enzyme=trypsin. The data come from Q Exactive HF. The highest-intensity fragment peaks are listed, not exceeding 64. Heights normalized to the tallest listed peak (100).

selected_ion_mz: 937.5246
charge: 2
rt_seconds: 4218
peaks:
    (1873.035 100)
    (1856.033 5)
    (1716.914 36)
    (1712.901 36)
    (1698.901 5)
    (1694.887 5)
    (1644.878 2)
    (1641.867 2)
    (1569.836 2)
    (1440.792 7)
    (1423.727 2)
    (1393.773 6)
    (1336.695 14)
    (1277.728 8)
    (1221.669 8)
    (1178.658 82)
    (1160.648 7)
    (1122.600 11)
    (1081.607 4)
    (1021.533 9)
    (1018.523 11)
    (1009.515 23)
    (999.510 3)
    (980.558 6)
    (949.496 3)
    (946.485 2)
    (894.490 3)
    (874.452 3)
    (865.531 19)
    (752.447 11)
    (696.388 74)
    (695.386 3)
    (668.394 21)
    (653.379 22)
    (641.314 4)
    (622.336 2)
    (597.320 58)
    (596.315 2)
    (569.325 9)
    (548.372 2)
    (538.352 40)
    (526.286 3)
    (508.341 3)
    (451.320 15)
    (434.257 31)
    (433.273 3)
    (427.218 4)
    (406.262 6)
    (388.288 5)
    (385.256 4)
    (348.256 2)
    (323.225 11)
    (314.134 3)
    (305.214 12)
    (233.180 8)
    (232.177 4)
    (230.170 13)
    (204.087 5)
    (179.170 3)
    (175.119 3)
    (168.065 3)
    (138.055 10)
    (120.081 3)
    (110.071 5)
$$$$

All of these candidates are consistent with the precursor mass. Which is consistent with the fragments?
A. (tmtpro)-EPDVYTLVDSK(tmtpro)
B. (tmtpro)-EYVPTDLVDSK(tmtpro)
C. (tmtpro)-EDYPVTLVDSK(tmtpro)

B, peptide (tmtpro)-EYVPTDLVDSK(tmtpro). Ion types: b and y; matched: 13 for A, 20 for B and 13 for C.

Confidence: confident, 99%
Ion assignments: y1+ at 451.320; y2+ at 538.352; y3+ at 653.379; y4+ at 752.447; y5+ at 865.531; y5++ at 433.273; y6+ at 980.558; y7+ at 1081.607; y8+ at 1178.658; y9+ at 1277.728; y10+ at 1440.792; b1+ at 434.257; b2+ at 597.320; b3+ at 696.388; b5+ at 894.490; b6+ at 1009.515; b7+ at 1122.600; b8+ at 1221.669; b9+ at 1336.695; b10+ at 1423.727; y8-H2O+ at 1160.648; a1+ at 406.262; a2+ at 569.325; a3+ at 668.394; internal PTD at 314.134; internal PTDL at 427.218; internal PTDLV at 526.286; internal PTDLVD at 641.314; whole tag at 305.214